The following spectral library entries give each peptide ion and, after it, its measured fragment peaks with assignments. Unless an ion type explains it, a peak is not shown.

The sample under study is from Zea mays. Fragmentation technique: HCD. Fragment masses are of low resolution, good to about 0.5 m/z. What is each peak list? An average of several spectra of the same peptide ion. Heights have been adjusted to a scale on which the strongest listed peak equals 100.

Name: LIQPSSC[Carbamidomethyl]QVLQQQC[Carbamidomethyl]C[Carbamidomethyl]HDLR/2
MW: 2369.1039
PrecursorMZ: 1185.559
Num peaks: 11
175.05 23 y1
199.21 46 a2
227.11 53 b2
288.17 100 y2
355.09 36 b3
700.26 18 y5
860.38 14 y6
996.54 20 b9-17
1116.50 32 y8
1129.01 16 y18^2
1357.62 24 y10
How sure: 99%

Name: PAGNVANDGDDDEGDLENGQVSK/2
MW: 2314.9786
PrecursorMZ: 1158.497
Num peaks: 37
147.28 31 y1
169.14 26 b2
226.17 54 b3
234.27 49 y2
323.20 24 b4-17
333.39 42 y3
340.26 95 b4
411.35 47 a5
422.26 46 b5-17
439.36 68 b5
493.37 30 b6-17
510.36 51 b6
518.40 43 y5
579.32 29 y11-18^2
607.33 25 b7-17
615.35 28 y6-17
624.30 40 b7
632.45 100 y6
633.47 33 y6 isotope
739.47 58 b8
761.40 25 y7
874.53 53 y8
911.48 29 b10
1029.63 30 y10-17
1046.55 49 y10
1047.53 40 y10 isotope
1141.45 31 b12
1142.52 23 b12 isotope
1175.59 39 y11
1405.79 29 y13
1406.59 28 y13 isotope
1442.62 22 b15
1577.86 56 y15
1578.81 57 y15 isotope
1692.89 30 y16
1877.73 30 y18
1878.68 33 y18 isotope
How sure: 99%

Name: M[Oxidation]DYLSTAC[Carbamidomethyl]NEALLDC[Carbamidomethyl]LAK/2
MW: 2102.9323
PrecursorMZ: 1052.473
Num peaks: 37
129.28 12 y1-18
147.18 11 y1
218.21 11 y2
245.09 7 b2-18
263.13 56 b2
331.20 8 y3
398.22 15 a3
408.19 9 b3-18
426.20 100 b3
427.20 14 b3 isotope
473.30 6 y4-18
474.30 6 y4-17
491.36 26 y4
539.30 13 b4
588.39 7 y5-18
606.39 27 y5
607.30 8 y5 isotope
626.38 6 b5
719.52 29 y6
720.48 6 y6 isotope
832.55 16 y7
833.53 8 y7 isotope
903.57 17 y8
904.66 9 y8 isotope
1032.63 11 y9
1146.70 15 y10
1306.73 38 y11
1307.75 15 y11 isotope
1377.69 30 y12
1378.80 11 y12 isotope
1478.78 27 y13
1479.83 13 y13 isotope
1547.84 6 y14-18
1565.87 41 y14
1566.85 17 y14 isotope
1678.96 10 y15
1679.86 6 y15 isotope
How sure: 99%

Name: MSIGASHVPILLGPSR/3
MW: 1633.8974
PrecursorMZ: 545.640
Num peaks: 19
175.05 24 y1
191.03 18 a2
219.08 16 b2
244.11 10 y2-18
359.17 15 y3
416.20 41 y4
529.29 39 y5
530.24 13 y5 isotope
642.40 28 y6
643.37 11 y6 isotope
652.39 27 y13^2
709.09 12 y14^2
752.41 12 y15^2
755.39 11 y7
783.33 10 b8
852.51 100 y8
853.50 49 y8 isotope
951.52 11 y9
993.44 10 b10
How sure: 99%

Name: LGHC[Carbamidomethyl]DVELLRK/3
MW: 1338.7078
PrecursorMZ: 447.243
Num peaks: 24
147.15 19 y1
265.28 20 y4^2
286.28 12 y2-17
292.15 20 b5^2
303.29 20 y2
308.24 24 b3
379.36 12 y6^2
399.34 11 y3-17
416.42 77 y3
417.40 13 y3 isotope
529.48 100 y4
565.30 11 b5-18
583.34 55 b5
585.57 17 y9^2
613.90 24 y10^2
640.52 28 y5-18
658.48 74 y5
659.48 20 y5 isotope
682.41 24 b6
757.60 25 y6
811.47 14 b7
872.58 14 y7
1032.66 33 y8
1033.61 11 y8 isotope
How sure: 99%